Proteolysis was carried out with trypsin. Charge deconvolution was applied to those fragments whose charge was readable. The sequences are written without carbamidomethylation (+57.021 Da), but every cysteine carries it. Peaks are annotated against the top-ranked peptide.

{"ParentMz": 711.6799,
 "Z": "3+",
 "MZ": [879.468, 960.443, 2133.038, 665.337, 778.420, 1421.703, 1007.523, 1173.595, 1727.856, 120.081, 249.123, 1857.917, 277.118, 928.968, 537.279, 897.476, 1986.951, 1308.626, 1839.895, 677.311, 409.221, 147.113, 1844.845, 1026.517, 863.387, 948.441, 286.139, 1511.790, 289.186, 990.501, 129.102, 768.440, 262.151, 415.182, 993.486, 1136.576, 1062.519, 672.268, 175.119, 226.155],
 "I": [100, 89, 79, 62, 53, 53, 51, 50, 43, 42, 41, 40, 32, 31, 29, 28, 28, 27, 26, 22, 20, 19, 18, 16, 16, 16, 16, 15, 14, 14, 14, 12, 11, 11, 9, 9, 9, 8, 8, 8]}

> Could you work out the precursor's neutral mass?
2132.018 Da, calculated as (m/z − 1.00728) × 3.

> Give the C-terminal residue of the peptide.
That is lysine (K).

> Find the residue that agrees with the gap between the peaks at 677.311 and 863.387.
Gap 186.076: tryptophan (W), residue mass 186.079.

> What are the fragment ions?
120.081 [immonium F], 129.102 [y(1)-H2O], 147.113 [y(1)], 226.155 [int PK], 249.123 [a(2)], 277.118 [b(2)], 289.186 [y(3)], 677.311 [y(7)], 863.387 [y(8)], 928.968 [y(17) 2+], 948.441 [b(8)], 960.443 [y(9)], 993.486 [y(18) 2+], 1173.595 [b(10)], 1511.790 [y(14)], 1727.856 [y(16)], 1839.895 [y(17)-NH3], 1844.845 [b(16)], 1986.951 [b(18)], 2133.038 [p]

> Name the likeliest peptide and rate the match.
FEESEGRLPKPWSDADAAK
Match confidence: 0.99

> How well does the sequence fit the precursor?
Since the calculated m/z is 711.6798, the error works out to +0.2 ppm.

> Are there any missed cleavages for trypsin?
Count: 1. Location: after R7.

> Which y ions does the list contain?
y1, y3, y7, y8, y9, y14, y16, y17 and y18.

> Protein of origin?
E1 ubiquitin-activating enzyme (LOC113501820, A0A7E5WEQ8, Trichoplusia ni), residues 332 to 350.